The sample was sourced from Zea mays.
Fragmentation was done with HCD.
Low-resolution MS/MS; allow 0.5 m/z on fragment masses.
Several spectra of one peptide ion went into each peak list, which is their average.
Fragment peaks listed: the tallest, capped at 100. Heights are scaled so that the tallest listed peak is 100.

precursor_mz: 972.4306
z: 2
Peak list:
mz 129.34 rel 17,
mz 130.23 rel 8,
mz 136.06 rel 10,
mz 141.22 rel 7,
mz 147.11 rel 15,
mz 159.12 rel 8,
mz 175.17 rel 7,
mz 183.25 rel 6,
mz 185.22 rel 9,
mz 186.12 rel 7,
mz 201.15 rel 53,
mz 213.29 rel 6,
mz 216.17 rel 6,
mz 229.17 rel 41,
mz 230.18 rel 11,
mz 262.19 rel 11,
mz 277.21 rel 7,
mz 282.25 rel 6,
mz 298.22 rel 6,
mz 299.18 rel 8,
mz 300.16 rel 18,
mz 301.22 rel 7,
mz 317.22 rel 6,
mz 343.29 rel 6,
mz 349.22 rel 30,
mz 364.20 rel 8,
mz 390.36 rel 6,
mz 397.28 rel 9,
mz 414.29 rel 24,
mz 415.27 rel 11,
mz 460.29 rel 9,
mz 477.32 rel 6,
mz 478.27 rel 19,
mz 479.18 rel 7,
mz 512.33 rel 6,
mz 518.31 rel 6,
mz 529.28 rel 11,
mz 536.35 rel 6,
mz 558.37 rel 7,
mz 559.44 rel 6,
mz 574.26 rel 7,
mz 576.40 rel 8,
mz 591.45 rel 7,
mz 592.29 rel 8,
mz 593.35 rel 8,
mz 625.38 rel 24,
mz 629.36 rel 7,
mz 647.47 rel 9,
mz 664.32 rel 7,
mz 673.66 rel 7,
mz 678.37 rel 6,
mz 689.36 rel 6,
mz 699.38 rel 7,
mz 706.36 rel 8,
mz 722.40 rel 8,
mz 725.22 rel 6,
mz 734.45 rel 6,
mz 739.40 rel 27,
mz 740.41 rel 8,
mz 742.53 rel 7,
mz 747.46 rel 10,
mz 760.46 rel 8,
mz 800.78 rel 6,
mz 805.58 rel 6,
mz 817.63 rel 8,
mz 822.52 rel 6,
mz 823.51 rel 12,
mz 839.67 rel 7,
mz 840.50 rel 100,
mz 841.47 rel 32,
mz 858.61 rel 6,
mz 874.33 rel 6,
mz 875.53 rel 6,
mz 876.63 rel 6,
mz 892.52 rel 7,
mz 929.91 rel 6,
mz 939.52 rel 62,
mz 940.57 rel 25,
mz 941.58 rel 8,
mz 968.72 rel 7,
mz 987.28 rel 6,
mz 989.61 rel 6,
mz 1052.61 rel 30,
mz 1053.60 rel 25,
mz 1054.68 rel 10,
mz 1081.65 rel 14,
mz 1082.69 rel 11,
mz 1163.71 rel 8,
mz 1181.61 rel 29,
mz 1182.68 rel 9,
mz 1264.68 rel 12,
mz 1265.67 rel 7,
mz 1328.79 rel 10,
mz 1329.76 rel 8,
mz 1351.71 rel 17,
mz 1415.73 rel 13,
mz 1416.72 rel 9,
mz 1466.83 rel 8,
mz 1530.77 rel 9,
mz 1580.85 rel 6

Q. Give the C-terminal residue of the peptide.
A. Lysine (K)

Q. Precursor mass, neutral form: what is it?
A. 1942.847 Da, which is the difference m/z − 1.00728 multiplied by 2.

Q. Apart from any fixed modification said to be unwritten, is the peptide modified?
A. Yes, it is modified: oxidation on M7.

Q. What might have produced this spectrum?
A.
1. DLANDSM[Oxidation]ELVTNFESDK: secure, 99%

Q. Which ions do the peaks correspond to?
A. {"y1+": 147.11, "a2+": 201.15, "b2+": 229.17, "y2+": 262.19, "b3-H2O+": 282.25, "b3+": 300.16, "y3+": 349.22, "b4-NH3+": 397.28, "b4+": 414.29, "y4-H2O+": 460.29, "y4+": 478.27, "y4+ isotope": 479.18, "b5-NH3+": 512.33, "b5+": 529.28, "y10++": 591.45, "y5+": 625.38, "y6-NH3+": 722.40, "y6+": 739.40, "y6+ isotope": 740.41, "y7-H2O+": 822.52, "y7+": 840.50, "y7+ isotope": 841.47, "y15++": 858.61, "b8-H2O+": 874.33, "b8+": 892.52, "y8+": 939.52, "y8+ isotope": 940.57, "y9+": 1052.61, "y9+ isotope": 1053.60, "y10-H2O+": 1163.71, "y10+": 1181.61, "y10+ isotope": 1182.68, "y11+": 1328.79, "y11+ isotope": 1329.76, "y12+": 1415.73, "y12+ isotope": 1416.72, "b13+": 1466.83, "y13+": 1530.77}

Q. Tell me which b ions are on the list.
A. b2, b3, b4, b5, b8 and b13.

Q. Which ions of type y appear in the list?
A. y1, y2, y3, y4, y5, y6, y7, y8, y9, y10, y11, y12, y13 and y15.